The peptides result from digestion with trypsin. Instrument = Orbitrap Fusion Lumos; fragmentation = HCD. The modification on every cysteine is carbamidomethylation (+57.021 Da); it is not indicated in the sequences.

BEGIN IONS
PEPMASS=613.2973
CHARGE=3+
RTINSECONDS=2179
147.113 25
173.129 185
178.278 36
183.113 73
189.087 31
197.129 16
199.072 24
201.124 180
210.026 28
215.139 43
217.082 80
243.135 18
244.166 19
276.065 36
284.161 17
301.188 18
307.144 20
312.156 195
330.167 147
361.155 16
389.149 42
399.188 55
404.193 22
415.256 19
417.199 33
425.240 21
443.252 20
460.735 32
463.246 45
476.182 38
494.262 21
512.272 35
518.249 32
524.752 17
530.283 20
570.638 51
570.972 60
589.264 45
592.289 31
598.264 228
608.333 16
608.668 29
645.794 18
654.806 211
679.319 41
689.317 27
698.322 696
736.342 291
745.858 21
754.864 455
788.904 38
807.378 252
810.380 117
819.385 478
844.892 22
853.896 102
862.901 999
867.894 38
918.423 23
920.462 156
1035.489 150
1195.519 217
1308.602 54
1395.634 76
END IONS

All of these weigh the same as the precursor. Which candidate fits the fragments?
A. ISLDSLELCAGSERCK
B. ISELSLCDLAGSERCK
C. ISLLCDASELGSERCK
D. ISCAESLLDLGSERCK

The answer is B.

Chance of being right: 0.99
Peak labels:
147.113	y1
173.129	a2
183.113	b2-H2O
189.087	internal-SE-CO
199.072	internal-SE-H2O
201.124	b2
215.139	internal-EL-CO
217.082	internal-SE
243.135	internal-EL
276.065	internal-CD
307.144	y2
312.156	b3-H2O
330.167	b3
361.155	internal-SLC
389.149	internal-LCD
404.193	y7²⁺
415.256	a4
417.199	internal-SELS
425.240	b4-H2O
443.252	b4
460.735	y8²⁺
463.246	y3
476.182	internal-SLCD
512.272	b5-H2O
518.249	y9²⁺
530.283	b5
589.264	y10-H2O²⁺
592.289	y4
598.264	y10²⁺
654.806	y11²⁺
679.319	y5
689.317	y12-H2O²⁺
698.322	y12²⁺
736.342	y6
745.858	y13-H2O²⁺
754.864	y13²⁺
807.378	y7
810.380	y14-H2O²⁺
819.385	y14²⁺
853.896	y15-H2O²⁺
862.901	y15²⁺
918.423	b8
920.462	y8
1035.489	y9
1195.519	y10
1308.602	y11
1395.634	y12